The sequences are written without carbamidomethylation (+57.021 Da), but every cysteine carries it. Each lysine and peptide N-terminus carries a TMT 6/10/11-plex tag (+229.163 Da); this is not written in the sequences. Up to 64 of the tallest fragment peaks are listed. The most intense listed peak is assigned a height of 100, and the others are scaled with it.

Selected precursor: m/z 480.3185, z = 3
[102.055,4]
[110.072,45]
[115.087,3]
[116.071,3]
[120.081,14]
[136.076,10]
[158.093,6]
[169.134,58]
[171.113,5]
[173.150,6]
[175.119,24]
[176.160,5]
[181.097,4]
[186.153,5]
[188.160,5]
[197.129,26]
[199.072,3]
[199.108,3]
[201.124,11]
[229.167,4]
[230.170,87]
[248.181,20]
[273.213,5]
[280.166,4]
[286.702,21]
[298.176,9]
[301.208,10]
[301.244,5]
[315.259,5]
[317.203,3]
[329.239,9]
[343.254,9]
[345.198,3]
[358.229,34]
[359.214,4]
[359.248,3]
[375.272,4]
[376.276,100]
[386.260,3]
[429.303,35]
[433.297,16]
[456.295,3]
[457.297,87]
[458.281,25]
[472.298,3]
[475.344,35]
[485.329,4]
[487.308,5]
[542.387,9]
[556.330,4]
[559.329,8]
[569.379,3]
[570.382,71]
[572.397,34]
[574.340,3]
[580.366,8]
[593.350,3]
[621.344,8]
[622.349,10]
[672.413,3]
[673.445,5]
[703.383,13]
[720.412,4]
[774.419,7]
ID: AGVIPVTPVK (firm, 99%)
Modified residues: only the fixed ones
Formula: C62[13C]8H121N13[15N]2O16
Calculated mass: 1437.9325 Da
Mass error: +0.8 ppm
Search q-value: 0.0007
Precursor neutral mass: 1437.934 Da
Matched peaks:
[102.055,4] ?
[110.072,45] ?
[115.087,3] ?
[116.071,3] ?
[120.081,14] ?
[136.076,10] ?
[158.093,6] ?
[169.134,58] internal PV-CO
[171.113,5] internal TP-CO
[173.150,6] ?
[175.119,24] ?
[176.160,5] ?
[181.097,4] internal TP-H2O
[186.153,5] ?
[188.160,5] ?
[197.129,26] internal PV
[199.072,3] ?
[199.108,3] internal TP
[201.124,11] internal VT
[229.167,4] ?
[230.170,87] whole tag
[248.181,20] ?
[273.213,5] a1
[280.166,4] internal PVT-H2O
[286.702,21] y3++
[298.176,9] internal PVT
[301.208,10] b1
[301.244,5] ?
[315.259,5] ?
[317.203,3] ?
[329.239,9] ?
[343.254,9] ?
[345.198,3] ?
[358.229,34] b2
[359.214,4] ?
[359.248,3] y1-NH3
[375.272,4] ?
[376.276,100] y1
[386.260,3] ?
[429.303,35] a3
[433.297,16] ?
[456.295,3] ?
[457.297,87] b3
[458.281,25] ?
[472.298,3] ?
[475.344,35] y2
[485.329,4] ?
[487.308,5] ?
[542.387,9] a4
[556.330,4] ?
[559.329,8] ?
[569.379,3] ?
[570.382,71] b4
[572.397,34] y3
[574.340,3] ?
[580.366,8] ?
[593.350,3] ?
[621.344,8] ?
[622.349,10] ?
[672.413,3] ?
[673.445,5] y4
[703.383,13] ?
[720.412,4] ?
[774.419,7] ?

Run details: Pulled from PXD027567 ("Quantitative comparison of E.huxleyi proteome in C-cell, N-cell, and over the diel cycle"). Biological source: Emiliania huxleyi. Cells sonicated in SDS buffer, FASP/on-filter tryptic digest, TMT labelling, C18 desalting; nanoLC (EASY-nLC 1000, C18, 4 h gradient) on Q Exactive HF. The protease here was trypsin. Instrument used: Q Exactive HF. Fragmentation used: HCD.